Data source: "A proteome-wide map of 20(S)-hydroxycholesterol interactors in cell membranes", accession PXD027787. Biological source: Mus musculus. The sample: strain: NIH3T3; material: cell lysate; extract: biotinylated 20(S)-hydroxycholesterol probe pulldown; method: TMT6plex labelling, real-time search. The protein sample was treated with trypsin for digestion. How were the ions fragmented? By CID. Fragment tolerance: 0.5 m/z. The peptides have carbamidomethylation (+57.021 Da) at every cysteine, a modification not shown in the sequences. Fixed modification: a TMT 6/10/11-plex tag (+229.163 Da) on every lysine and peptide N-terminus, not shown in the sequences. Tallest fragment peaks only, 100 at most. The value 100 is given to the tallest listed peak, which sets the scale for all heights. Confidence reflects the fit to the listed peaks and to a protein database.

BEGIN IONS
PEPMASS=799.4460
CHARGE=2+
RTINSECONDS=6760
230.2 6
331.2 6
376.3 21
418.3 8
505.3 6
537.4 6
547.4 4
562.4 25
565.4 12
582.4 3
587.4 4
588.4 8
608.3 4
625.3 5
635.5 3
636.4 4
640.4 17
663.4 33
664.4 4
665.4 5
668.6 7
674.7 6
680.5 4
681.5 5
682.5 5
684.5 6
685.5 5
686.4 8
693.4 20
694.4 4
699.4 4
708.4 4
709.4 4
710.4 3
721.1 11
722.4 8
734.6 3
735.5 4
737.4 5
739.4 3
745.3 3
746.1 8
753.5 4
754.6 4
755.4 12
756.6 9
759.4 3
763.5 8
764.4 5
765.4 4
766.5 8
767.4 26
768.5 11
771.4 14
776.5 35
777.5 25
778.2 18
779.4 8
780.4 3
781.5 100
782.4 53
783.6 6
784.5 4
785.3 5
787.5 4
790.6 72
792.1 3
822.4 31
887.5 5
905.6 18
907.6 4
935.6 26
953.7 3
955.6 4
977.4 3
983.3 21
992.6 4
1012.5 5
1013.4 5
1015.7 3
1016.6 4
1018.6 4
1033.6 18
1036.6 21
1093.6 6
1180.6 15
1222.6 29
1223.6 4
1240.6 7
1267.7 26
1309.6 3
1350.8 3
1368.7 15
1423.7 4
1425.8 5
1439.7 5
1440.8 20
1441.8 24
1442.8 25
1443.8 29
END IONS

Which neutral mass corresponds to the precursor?
The calculation (m/z − 1.00728) × 2 returns 1596.877 Da.

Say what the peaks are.
prec-H2O^2 (790.6) | y5 (776.5) | y4 (663.4) | b5 (822.4) | b9 (1222.6) | b6 (935.6) | y9 (1267.7) | y3 (562.4) | b7 (1036.6) | y1 (376.3) | b4 (693.4) | y6 (905.6) | y7 (1033.6) | y8 (1180.6) | b3 (565.4) | b2 (418.3) | y2 (505.3) | b1 (331.2) | a3 (537.4) | b8 (1093.6) | y6-H2O (887.5) | a4 (665.4) | y7-NH3 (1016.6) | b4 M+1 (694.4) | b9 M+1 (1223.6) | b3-H2O (547.4) | y4 M+1 (664.4) | b7-H2O (1018.6) | a6 (907.6) | y5-NH3 (759.4)

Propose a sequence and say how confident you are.
TSFQELTGEK
Reliability: 99%

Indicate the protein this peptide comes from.
Prostaglandin G/H synthase 1 (Ptgs1, P22437), residues 478 to 487.

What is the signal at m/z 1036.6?
The signal at m/z 1036.6 corresponds to b7, namely the first 7 residues (TSFQELT), charge 1+.

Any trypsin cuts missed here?
No, none.